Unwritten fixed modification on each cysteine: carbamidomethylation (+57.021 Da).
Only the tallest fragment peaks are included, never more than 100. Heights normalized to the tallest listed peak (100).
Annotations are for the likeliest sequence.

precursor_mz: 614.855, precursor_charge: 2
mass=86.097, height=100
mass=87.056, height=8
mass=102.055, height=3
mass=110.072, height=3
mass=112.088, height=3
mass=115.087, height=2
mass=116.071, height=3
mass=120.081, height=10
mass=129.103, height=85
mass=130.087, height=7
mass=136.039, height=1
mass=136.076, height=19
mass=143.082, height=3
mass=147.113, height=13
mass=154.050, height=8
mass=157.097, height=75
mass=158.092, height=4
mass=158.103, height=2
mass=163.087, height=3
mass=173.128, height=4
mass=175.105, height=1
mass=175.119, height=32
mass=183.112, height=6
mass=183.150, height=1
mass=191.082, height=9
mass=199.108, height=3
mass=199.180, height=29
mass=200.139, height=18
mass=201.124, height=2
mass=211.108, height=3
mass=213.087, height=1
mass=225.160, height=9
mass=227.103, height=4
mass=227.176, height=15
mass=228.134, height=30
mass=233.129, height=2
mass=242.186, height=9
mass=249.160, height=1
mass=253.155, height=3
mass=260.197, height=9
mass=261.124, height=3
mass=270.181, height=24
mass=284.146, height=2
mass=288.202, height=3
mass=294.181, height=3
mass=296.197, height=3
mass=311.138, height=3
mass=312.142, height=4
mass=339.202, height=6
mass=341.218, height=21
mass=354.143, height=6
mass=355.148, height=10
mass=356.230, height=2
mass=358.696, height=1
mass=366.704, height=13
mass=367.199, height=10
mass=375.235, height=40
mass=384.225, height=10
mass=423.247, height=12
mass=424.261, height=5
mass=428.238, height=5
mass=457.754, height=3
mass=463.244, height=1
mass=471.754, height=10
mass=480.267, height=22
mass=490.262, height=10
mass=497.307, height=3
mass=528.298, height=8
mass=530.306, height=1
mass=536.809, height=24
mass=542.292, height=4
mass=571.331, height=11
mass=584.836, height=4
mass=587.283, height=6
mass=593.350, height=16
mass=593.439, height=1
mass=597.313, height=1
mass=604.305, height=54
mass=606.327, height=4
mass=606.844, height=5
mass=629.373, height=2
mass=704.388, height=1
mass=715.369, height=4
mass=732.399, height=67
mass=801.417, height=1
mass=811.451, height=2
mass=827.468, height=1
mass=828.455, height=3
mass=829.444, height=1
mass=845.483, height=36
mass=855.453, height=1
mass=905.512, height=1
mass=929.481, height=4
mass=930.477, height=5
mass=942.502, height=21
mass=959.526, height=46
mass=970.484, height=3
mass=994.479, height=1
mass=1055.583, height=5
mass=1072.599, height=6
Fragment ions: 175.119 y(1), 288.202 y(2), 375.235 y(3), 490.262 y(4), 604.305 y(5), 732.399 y(6), 366.704 y(6)(2+), 845.483 y(7), 423.247 y(7)(2+), 959.526 y(8), 480.267 y(8)(2+), 536.809 y(9)(2+), 157.097 b(1), 270.181 b(2), 384.225 b(3), 497.307 b(4), 158.092 y(1)-17, 587.283 y(5)-17, 715.369 y(6)-17, 827.468 y(7)-18, 828.455 y(7)-17, 942.502 y(8)-17, 471.754 y(8)-17(2+), 1055.583 y(9)-17, 528.298 y(9)-17(2+), 367.199 b(3)-17, 129.103 a(1), 242.186 a(2), 356.230 a(3), 173.128 SL-28 internal, 183.112 SL-18 internal, 200.139 LN-28 internal, 201.124 SL internal, 228.134 LN internal, 341.218 LNL internal, 86.097 Imm-L/I, 87.056 Imm-N, 112.088 Imm-R-17, 158.103 b(1) M+1
Ranked matches:
* (carb)-LLNLKNDSLR [very high]
Calculated monoisotopic mass: 1227.6935 Da | Share of listed intensity explained: 74% | Cleavages seen: 9 of 9 | From protein: Translin (TSN, Q15631) | Position in protein: 183-192 | Protein's organism: Homo sapiens | Measured neutral mass: 1227.695 Da | Order not shown by the fragments: none

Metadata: Organism of origin: Homo sapiens. Conditions of this sample: material: lung tissue; clinical group: lung squamous cell carcinoma tumor; method: label-free LC-MS/MS, Q Exactive, basic reversed-phase fractionation; fraction: bRPLC fraction 01. Digestion protease: trypsin. Fragmented using HCD.